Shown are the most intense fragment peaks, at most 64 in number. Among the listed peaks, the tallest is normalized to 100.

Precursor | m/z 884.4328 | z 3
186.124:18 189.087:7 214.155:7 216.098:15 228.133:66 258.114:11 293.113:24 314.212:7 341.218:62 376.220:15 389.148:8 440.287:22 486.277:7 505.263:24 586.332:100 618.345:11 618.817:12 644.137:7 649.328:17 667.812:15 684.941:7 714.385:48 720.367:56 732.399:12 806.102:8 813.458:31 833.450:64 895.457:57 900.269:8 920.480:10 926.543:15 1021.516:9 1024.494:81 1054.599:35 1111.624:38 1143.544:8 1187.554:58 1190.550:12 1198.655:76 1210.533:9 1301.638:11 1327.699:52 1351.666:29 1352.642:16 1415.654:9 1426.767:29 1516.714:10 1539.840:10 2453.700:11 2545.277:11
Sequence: (cam)-KAGTAYAISTNTDIYEYNLETQK - leaning, 65% / K(cam)AGTAYAISTNTDIYEYNLETQK - doubtful, 20%
These differ only in where the modification sits.
Neutral mass: 2650.277 Da
Peak identities for the leading candidate: b1 at 186.124, int ST at 189.087, int TN at 216.098, int NL at 228.133, int YE at 293.113, y3 at 376.220, y4 at 505.263, y5 at 618.345, b12++ at 618.817, b6 at 649.328, b13-NH3++ at 667.812, y6-H2O at 714.385, b7 at 720.367, y6 at 732.399, b8 at 833.450, y7 at 895.457, b9 at 920.480, b10 at 1021.516, y8 at 1024.494, y9 at 1187.554, b13 at 1351.666, y11 at 1415.654, y12 at 1516.714

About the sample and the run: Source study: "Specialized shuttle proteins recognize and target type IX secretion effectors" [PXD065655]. The sample derives from Flavobacterium johnsoniae. Recorded for this sample: strain: CJ1827 (streptomycin-resistant derivative of ATCC 17061); material: cell lysate; medium: Casitone Yeast Extract (CYE); extract: anti-GFP co-immunoprecipitation after DSSO cross-linking. The peptides result from digestion with trypsin. Spectra from Q Exactive Plus. Fragment peaks have been charge-reduced to 1+ wherever their charge could be determined.